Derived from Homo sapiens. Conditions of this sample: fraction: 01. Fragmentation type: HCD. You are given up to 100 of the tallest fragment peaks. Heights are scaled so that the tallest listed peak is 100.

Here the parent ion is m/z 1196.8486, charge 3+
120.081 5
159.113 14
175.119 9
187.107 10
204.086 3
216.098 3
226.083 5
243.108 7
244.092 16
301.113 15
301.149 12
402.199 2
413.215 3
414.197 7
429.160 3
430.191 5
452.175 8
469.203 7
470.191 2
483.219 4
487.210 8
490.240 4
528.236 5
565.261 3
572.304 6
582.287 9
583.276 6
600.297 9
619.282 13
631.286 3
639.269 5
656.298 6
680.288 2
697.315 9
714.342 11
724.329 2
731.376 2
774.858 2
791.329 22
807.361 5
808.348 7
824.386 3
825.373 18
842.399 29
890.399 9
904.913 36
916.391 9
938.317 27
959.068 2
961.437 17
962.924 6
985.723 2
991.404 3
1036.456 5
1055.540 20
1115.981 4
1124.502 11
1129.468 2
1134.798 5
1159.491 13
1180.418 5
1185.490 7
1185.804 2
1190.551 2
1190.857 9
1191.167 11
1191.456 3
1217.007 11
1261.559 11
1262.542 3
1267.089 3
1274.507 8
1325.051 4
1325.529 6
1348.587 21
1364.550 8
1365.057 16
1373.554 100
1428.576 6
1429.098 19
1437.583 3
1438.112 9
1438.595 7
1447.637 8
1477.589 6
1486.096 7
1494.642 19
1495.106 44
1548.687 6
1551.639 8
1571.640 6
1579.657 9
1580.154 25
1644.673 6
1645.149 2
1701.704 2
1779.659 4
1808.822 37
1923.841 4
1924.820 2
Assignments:
y23++	1373.554
y15	1808.822
y15++	904.913
b8	842.399
y27++ isotope	1580.154
y6	791.329
y11	1348.587
y25++	1494.642
y24-NH3++	1429.098
b8-NH3	825.373
y8	961.437
internal NE	244.092
y23-NH3++	1365.057
internal NEG	301.113
a2	159.113
y4	619.282
y19++	1159.491
b3	301.149
y20++	1217.007
y9	1124.502
b7	714.342
y10	1261.559
b2	187.107
b7-NH3	697.315
y27++	1579.657
b6-H2O	582.287
y7	890.399
b6	600.297
y1	175.119
b5	487.210
y12	1447.637
y23-H2O++	1364.550
y21++	1274.507
y25-NH3++	1486.096
internal NEGL	414.197
internal NQ	243.108
b5-H2O	469.203
y13	1548.687
b6-NH3	583.276
a6	572.304
y24-H2O++	1428.576
internal NE-H2O	226.083
b4	430.191
F immonium	120.081
y18++	1115.981
y3	490.240
y16	1923.841
y22++	1325.051
b8-H2O	824.386
y10++	631.286
internal PTDD	429.160
internal GLNQ	413.215
internal NE-CO	216.098
y24++	1437.583
y13++	774.858
b5-NH3	470.191
a4	402.199
y12++	724.329
Hits:
#1 SVNEGLNQPTDDSC(cam)FDPYTVSHYAVGDEWER at M+1 0.90
Mods: carbamidomethylation on C14
Chemical formula: C154H219N41O57S
Calculated mass: 3586.5219 Da
Explained intensity: 71%
Bond coverage: 25 of 30
From protein: Fibronectin (FN1, P02751)
Residues: 2284-2314
Observed mass: 3587.524 Da (M+1 peak)
Stretches of unproven order: S1-V2, C14-F15, P17-Y18, G26-D27, W29-E30